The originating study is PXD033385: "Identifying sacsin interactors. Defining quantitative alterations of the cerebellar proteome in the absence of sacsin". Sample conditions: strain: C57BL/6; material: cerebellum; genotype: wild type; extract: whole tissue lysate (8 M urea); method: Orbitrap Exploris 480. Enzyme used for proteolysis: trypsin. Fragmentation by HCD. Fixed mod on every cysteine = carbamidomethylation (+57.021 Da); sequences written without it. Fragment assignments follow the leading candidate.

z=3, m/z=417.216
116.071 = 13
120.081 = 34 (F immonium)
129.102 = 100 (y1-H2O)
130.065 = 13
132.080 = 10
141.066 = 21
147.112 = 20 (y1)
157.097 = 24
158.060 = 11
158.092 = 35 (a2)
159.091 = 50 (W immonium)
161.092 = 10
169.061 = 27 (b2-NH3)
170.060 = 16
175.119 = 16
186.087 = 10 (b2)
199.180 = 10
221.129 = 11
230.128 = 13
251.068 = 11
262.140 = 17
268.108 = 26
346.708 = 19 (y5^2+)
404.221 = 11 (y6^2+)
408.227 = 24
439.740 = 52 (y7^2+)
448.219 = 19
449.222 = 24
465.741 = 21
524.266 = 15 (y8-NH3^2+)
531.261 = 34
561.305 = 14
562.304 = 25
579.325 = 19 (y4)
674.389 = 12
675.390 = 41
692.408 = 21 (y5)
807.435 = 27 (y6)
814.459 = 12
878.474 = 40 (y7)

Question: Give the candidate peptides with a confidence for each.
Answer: NAWADIERFK (confidence 0.99)

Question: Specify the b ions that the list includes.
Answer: b2.

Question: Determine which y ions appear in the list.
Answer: y1, y4, y5, y6 and y7.